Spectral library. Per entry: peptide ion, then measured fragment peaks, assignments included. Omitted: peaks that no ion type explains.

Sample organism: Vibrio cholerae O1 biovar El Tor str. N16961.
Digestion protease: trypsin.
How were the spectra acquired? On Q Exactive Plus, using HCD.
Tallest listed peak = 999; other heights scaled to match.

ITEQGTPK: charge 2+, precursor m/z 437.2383
101.07 229 Q immonium
102.05 292 E immonium
129.10 901 y1-18
130.09 400 y1-17
147.11 682 y1
187.14 541 a2
197.13 214 b2-18
215.14 211 b2
226.15 209 y2-18
244.16 586 y2
530.29 222 y5
641.32 203 y6-18
659.33 512 y6
760.38 999 y7
Confidence: confident, 99%

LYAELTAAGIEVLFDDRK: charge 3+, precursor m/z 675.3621
120.08 308 F immonium
129.10 84 y1-18
136.08 999 Y immonium
147.11 63 y1
235.11 67 int. YA
249.16 775 a2
277.15 377 b2
303.21 77 y2
418.24 111 y3
667.35 93 y12(2+)
680.33 93 y5
793.41 108 y6
892.48 240 y7
1021.52 299 y8
1191.63 387 y10
1262.64 216 y11
1333.69 117 y12
Confidence: confident, 99%

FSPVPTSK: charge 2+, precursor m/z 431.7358
120.08 999 F immonium
129.10 105 y1-18
130.09 45 y1-17
147.11 90 y1
169.13 411 int. PV-28
171.11 12 int. PT-28
185.09 16 int. SP
197.13 234 int. PV
199.11 19 int. PT
207.11 604 a2
216.13 63 y2-18
216.62 15 y4(2+)
234.14 127 y2
235.11 196 b2
268.13 43 int. PTS-18
284.16 11 int. SPV
286.14 17 int. PTS
314.69 109 y6(2+)
317.18 17 y3-18
335.19 52 y3
414.23 243 y4-18
513.30 12 y5-18
531.31 174 y5
610.35 12 y6-18
628.36 456 y6
715.39 97 y7
Confidence: confident, 99%

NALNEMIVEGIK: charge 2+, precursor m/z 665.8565
102.05 81 E immonium
129.10 312 y1-18
130.09 134 y1-17
147.11 235 y1
157.13 98 int. AL-28
158.09 690 a2
159.08 61 int. EG-28
185.13 67 int. AL
186.09 627 b2
187.07 68 int. EG
200.14 58 int. LN-28
228.13 125 int. LN
244.09 107 int. NE
281.16 102 b3-18
282.14 139 b3-17
286.14 52 int. VEG
299.17 464 b3
317.22 269 y3
357.17 63 int. LNE
375.13 158 int. NEM
399.22 65 int. IVEG
428.25 75 y4-18
446.26 316 y4
488.21 177 int. LNEM
525.23 52 b5-17
545.33 477 y5
658.41 392 y6
789.45 528 y7
900.48 87 y8-18
918.49 438 y8
1015.51 140 y9-17
1032.54 999 y9
1128.60 58 y10-17
1145.62 431 y10
Confidence: confident, 99%

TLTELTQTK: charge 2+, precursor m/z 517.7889
101.07 80 Q immonium
102.05 34 E immonium
129.10 193 y1-18
130.09 25 y1-17
147.11 56 y1
187.14 999 a2
203.10 49 int. TE-28
213.09 24 int. TE-18
215.14 266 b2
230.11 25 int. TQ
231.10 72 int. TE
243.13 18 int. EL
248.16 52 y2
298.18 19 b3-18
316.19 21 b3
344.18 30 int. LTE
358.21 28 y3-18
359.19 38 y3-17
376.22 40 y3
427.22 40 b4-18
445.22 27 b4
458.26 20 y8-18(2+)
477.26 126 y4
508.79 25 parent-18(2+)
590.35 174 y5
701.38 34 y6-18
719.39 130 y6
802.43 52 y7-18
820.44 547 y7
933.52 18 y8
Confidence: confident, 99%

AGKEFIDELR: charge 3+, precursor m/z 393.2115
101.07 152 a2
120.08 916 b3-18(2+)
175.12 999 y1
288.20 615 y2
417.24 183 y3
532.27 687 y4
533.27 487 b5
921.48 199 y7
Confidence: confident, 99%